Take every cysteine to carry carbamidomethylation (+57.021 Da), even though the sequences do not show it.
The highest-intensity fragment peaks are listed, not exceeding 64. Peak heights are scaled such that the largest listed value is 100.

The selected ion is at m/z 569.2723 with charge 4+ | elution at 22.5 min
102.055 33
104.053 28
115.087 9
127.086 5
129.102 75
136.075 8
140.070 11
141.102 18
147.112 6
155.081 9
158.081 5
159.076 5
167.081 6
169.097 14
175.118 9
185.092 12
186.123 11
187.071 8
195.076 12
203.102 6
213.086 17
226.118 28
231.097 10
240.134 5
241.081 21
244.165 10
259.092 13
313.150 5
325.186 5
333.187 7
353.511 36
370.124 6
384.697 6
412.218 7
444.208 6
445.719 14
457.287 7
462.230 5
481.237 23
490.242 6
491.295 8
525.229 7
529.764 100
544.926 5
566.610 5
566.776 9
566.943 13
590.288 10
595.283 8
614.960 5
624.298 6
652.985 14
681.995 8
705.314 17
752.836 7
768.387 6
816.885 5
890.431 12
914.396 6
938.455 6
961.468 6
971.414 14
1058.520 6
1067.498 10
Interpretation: ETSPQVKGEEMPAGKDQEASR - high, 99%
Modifications: none
Elemental formula: C92H152N28O37S
Precursor mass error: +0.3 ppm
Bonds covered: 13 of 20
Protein: RNA exonuclease 4 (REXO4, Q9GZR2)
Location: 109-129
Organism: Homo sapiens
Residues the ladder does not order: E1-T2, P4-V6, G8-E10, G14-K15, A19-S20
Peaks accounted for:
m/z 175.12: y1
m/z 333.19: y3
m/z 462.23: y4
m/z 590.29: y5
m/z 705.31: y6
m/z 890.43: y8
m/z 445.72: y8^2+
m/z 961.47: y9
m/z 481.24: y9^2+
m/z 1058.52: y10
m/z 529.76: y10^2+
m/z 353.51: y10^3+
m/z 595.28: y11^2+
m/z 752.84: y14^2+
m/z 816.89: y15^2+
m/z 544.93: y15^3+
m/z 652.99: y18^3+
m/z 682.00: y19^3+
m/z 231.10: b2
m/z 213.09: b2-18
m/z 525.23: b5-18
m/z 624.30: b6-18
m/z 938.46: b9-18
m/z 1067.50: b10-18
m/z 102.06: a1
m/z 203.10: a2
m/z 141.10: internal-PA-28
m/z 159.08: internal-AS
m/z 167.08: internal-SP-18
m/z 169.10: internal-PA
m/z 185.09: internal-SP
m/z 186.12: internal-KG
m/z 187.07: internal-GE
m/z 226.12: internal-PQ
m/z 241.08: internal-EE-18
m/z 259.09: internal-EE
m/z 313.15: internal-SPQ
m/z 325.19: internal-PQV
m/z 412.22: internal-SPQV
m/z 444.21: internal-KGEE
m/z 104.05: M immonium

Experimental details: Species: Homo sapiens. The sample: method: strong cation exchange fractionation; extract: strong cation exchange peptide fraction; fraction: SCX fraction 4. The protease here was trypsin. The technique used to fragment the peptides was HCD.